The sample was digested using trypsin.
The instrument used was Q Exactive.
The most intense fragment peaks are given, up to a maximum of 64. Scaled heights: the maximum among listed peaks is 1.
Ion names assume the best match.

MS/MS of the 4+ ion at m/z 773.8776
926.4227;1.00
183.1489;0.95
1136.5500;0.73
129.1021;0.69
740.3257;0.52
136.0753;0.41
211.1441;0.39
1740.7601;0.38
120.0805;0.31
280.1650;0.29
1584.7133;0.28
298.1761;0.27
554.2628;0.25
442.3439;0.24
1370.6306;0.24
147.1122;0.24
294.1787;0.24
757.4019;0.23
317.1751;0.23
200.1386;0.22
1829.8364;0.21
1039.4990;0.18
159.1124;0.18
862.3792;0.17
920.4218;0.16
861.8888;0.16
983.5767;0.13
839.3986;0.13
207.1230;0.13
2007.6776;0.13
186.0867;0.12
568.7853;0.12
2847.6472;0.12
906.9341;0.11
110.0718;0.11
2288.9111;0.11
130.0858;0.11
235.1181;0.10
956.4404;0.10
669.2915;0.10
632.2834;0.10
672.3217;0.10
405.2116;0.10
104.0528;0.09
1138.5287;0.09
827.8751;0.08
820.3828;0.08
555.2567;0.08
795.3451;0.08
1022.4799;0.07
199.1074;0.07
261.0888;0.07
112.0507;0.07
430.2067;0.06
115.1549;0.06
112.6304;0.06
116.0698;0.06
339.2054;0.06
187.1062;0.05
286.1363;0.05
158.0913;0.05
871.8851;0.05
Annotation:
Imm-M 104.0528
Imm-H 110.0718
Imm-F 120.0805
y1-H2O 129.1021
y1-NH3 130.0858
Imm-Y 136.0753
y1 147.1122
b2++ 158.0913
int SV-CO 159.1124
int PL-CO 183.1489
int SV 187.1062
int PH-CO 207.1230
int PL 211.1441
int PH 235.1181
int ME 261.0888
int PLS-H2O 280.1650
int VAD 286.1363
y2 294.1787
int PLS 298.1761
y3-H2O 405.2116
b3 430.2067
y4 554.2628
y10++ 568.7853
b5 632.2834
y5 669.2915
y6 740.3257
b6 795.3451
b14-NH3++ 827.8751
y7 839.3986
b16-H2O++ 920.4218
y8 926.4227
b8 1022.4799
y9 1039.4990
y10 1136.5500
b11 1370.6306
b13 1584.7133
b15-H2O 1740.7601
Plausible peptides:
  KWDAMYQVNPHVDSSVVPLSVADMEFK (0.99)
PTMs: none
Monoisotopic mass: 3091.4783 Da
Error: +1.0 ppm
Share of listed intensity explained: 75%
Backbone bonds with an ion: 16 of 26
Observed mass: 3091.481 Da
Order taken from the database: K1-W2, A4-M5, Q7-V8, N9-H11, V12-D13, S14-V17, M24-E25